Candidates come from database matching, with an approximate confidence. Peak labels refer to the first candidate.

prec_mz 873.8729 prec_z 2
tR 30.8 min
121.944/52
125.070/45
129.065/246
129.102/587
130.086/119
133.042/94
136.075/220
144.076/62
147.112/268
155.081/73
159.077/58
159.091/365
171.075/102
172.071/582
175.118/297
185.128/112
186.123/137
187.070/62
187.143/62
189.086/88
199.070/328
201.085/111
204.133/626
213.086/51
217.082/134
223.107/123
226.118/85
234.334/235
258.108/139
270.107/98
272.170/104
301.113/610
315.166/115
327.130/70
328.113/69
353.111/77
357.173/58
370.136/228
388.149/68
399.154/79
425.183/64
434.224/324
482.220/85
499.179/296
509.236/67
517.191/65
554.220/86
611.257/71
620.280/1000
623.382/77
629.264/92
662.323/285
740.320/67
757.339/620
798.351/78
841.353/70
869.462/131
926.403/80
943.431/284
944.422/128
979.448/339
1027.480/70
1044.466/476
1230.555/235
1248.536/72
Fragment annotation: 129.10 y1-H2O; 130.09 y1-NH3; 144.08 a2; 147.11 y1; 159.08 GE-CO internal; 159.09 imm W; 172.07 b2; 186.12 y2-H2O; 187.07 GE internal; 189.09 ES-CO internal; 199.07 ES-H2O internal; 201.09 AE internal; 204.13 y2; 217.08 ES internal; 301.11 b3; 315.17 y3-H2O; 370.14 b4-H2O; 388.15 b4; 434.22 y4; 499.18 b5-H2O; 517.19 b5; 620.28 y6; 740.32 y7-NH3; 757.34 y7; 926.40 y8-NH3; 943.43 y8; 1044.47 y9; 1230.56 y10
Hits:
1. [Carbamyl]-GAESEWTWHGETEGK - secure
Molecular formula: C75H103N21O28
Theoretical neutral mass: 1745.7281 Da
Explained intensity: 66%
Cleavages seen: 11 of 14
Protein match: Apolipoprotein B receptor (APOBR, Q0VD83)
Location: 195-209
Protein's organism: Homo sapiens

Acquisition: The sample comes from Homo sapiens. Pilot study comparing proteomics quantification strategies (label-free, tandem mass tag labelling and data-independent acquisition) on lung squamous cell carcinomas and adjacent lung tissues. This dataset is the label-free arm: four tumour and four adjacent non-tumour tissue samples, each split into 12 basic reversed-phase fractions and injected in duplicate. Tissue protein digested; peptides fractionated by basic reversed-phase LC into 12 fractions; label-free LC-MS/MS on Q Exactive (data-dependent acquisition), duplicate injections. Recorded for this sample: material: lung tissue; clinical group: lung squamous cell carcinoma tumor; method: label-free LC-MS/MS, Q Exactive, basic reversed-phase fractionation; fraction: bRPLC fraction 12. The digest was prepared with trypsin. Acquired with HCD fragmentation.